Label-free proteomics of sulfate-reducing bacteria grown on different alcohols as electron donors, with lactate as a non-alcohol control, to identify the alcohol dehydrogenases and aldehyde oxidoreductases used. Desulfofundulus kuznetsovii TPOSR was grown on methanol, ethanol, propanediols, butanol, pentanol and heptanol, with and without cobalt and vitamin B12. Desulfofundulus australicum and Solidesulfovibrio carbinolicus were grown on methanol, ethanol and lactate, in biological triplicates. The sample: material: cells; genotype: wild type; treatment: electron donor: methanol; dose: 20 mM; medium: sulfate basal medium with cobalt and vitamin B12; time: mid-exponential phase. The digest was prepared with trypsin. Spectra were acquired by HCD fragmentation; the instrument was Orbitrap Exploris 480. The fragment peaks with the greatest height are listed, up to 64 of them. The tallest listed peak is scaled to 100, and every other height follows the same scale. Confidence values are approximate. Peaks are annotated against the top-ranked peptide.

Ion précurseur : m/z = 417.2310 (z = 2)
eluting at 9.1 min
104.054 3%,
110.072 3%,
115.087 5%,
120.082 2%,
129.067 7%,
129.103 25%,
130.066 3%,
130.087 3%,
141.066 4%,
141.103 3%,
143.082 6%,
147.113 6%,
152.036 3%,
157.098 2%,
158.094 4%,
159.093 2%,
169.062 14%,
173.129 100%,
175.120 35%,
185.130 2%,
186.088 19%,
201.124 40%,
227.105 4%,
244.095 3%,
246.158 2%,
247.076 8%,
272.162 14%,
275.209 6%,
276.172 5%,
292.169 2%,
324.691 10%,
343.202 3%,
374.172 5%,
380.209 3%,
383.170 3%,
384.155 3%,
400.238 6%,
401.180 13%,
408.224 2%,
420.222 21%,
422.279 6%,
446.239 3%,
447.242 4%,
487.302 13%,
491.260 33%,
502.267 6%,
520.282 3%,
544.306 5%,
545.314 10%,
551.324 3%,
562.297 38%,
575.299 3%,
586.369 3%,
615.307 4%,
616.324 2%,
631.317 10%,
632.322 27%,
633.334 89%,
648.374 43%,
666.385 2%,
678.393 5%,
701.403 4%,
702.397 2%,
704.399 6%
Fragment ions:
175.120	y1 +R
420.222	y4 +GTS
491.260	y5 +A
562.297	y6 +A
633.334	y7 +A
201.124	b2 +SL
272.162	b3 +A
343.202	b4 +A
158.094	y1-NH3
173.129	a2
408.224	prec-H2O++
115.087	internal AA-CO
129.067	internal AG
143.082	internal AA
185.130	internal LA
Sequence: SLAAAGTSR
Match confidence: almost certain, 98%
Monoisotopic mass: 832.4403 Da | Precursor error: +8.6 ppm | Matched intensity: 55% | Backbone bonds with an ion: 5 of 8 | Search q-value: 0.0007 | Observed mass: 832.447 Da | Order not fixed by the main ion series: S1-L2, G6-S8